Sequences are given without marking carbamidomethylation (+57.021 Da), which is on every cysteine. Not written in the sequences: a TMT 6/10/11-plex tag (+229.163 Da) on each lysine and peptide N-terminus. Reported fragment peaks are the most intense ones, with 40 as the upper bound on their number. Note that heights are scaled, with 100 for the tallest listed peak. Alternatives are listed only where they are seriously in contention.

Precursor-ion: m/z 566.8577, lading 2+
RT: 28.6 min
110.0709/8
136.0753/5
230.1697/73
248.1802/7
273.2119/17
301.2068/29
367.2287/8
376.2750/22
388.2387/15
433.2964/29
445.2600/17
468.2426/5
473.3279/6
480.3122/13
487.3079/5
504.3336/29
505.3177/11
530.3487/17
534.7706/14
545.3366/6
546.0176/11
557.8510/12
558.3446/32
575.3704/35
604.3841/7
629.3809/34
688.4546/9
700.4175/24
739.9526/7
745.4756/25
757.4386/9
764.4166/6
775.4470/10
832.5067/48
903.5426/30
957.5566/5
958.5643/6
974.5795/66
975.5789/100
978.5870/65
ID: ASGLAAGK
ID confidence: 99%
Elemental formula: C44[13C]8H91N11[15N]2O14; Calculated mass: 1131.7018 Da; Precursor error: -0.8 ppm; Share of listed intensity explained: 55%; Bonds covered: 7 of 7; Source protein: Trifunctional purine biosynthetic protein adenosine-3 (GART, A0ABI7YY15); Position in protein: 149-156; Taxon: Felis catus
What each peak is:
  230.1697 tag ion
  273.2119 a1
  301.2068 b1
  376.2750 y1
  388.2387 b2
  433.2964 y2
  445.2600 b3
  487.3079 y3-NH3
  504.3336 y3
  530.3487 a4
  557.8510 parent-H2O²⁺
  558.3446 b4
  575.3704 y4
  629.3809 b5
  688.4546 y5
  700.4175 b6
  745.4756 y6
  757.4386 b7
  832.5067 y7

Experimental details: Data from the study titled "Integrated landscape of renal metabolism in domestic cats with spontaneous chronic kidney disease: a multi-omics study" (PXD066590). Sample organism: Felis catus. The study profiles metabolic reprogramming in the kidneys of domestic cats with spontaneous chronic kidney disease, comparing healthy controls, early-stage (IRIS 1/2) and late-stage (IRIS 3/4) CKD. Renal cortex and medulla proteomes were measured with TMT 6-plex multiplexing, with pooled reference channels in every set, alongside serum metabolomics and tissue RNA-seq. The sample: material: kidney cortex. The proteins had been digested by trypsin. Mass spectrometer: Orbitrap Fusion Lumos.